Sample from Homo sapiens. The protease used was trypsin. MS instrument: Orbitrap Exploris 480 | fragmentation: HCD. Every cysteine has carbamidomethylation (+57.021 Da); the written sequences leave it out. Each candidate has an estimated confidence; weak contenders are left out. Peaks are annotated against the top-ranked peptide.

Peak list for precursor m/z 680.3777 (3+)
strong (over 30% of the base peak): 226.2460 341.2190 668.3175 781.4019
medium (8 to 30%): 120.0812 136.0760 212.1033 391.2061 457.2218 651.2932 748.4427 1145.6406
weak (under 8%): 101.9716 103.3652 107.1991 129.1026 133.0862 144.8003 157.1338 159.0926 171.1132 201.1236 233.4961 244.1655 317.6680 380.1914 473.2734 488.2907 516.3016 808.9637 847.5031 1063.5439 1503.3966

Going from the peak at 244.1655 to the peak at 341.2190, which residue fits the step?
For a gap of 97.0535, the match is proline (P), with residue mass 97.0528.

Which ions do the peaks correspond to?
120.0812  imm. F
129.1026  y1-H2O
171.1132  y3^2
212.1033  internal-PN
244.1655  y2
341.2190  y3
380.1914  internal-PAPN
391.2061  b7^2
457.2218  b4
488.2907  y4
516.3016  y9^2
651.2932  b6-NH3
668.3175  b6
748.4427  y6
781.4019  b7
847.5031  y7
1145.6406  y11

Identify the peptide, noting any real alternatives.
KCPAPNLLGGPSVFIFPPK (99%)

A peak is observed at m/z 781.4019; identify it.
Peak at m/z 781.4019, assigned b7: the first 7 residues (KCPAPNL), charge 1+.